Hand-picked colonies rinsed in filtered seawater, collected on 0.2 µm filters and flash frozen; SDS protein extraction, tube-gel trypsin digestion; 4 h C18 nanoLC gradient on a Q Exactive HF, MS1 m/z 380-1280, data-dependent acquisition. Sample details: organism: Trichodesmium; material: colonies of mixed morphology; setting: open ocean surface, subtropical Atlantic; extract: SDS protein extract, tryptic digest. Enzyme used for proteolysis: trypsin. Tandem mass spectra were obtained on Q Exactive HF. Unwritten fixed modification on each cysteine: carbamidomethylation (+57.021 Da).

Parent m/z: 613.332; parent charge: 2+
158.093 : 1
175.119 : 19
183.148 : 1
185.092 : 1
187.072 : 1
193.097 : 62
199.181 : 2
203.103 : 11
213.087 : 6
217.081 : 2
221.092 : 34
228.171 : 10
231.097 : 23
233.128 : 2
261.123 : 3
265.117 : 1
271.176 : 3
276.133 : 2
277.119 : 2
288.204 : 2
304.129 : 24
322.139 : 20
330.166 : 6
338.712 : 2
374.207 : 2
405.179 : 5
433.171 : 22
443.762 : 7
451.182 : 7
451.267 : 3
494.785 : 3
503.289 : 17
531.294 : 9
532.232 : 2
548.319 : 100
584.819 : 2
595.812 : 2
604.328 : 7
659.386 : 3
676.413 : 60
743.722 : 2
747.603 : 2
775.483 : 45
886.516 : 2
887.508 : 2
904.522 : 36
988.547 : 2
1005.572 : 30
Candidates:
1. GYTEVKPYLR: firm
Chemical formula: C57H88N14O16 | Calculated monoisotopic mass: 1224.6503 Da
Fragment annotation:
548.319	y(4)
193.097	a(2)
676.413	y(5)
775.483	y(6)
904.522	y(7)
221.092	b(2)
1005.572	y(8)
304.129	b(3)-H2O
231.097	internal TE
433.171	b(4)-H2O
322.139	b(3)
175.119	y(1)
503.289	y(8)(2+)
203.103	internal TE-CO
228.171	internal VK
531.294	y(4)-NH3
451.182	b(4)
443.762	y(7)-H2O(2+)
604.328	prec-H2O(2+)
330.166	internal TEV
213.087	internal TE-H2O
261.123	internal PY
659.386	y(5)-NH3
451.267	y(3)
271.176	y(2)-NH3
374.207	internal PYL
233.128	internal PY-CO
886.516	y(7)-H2O
988.547	y(8)-NH3
288.204	y(2)
584.819	y(9)(2+)
338.712	y(5)(2+)
265.117	internal YT
158.093	y(1)-NH3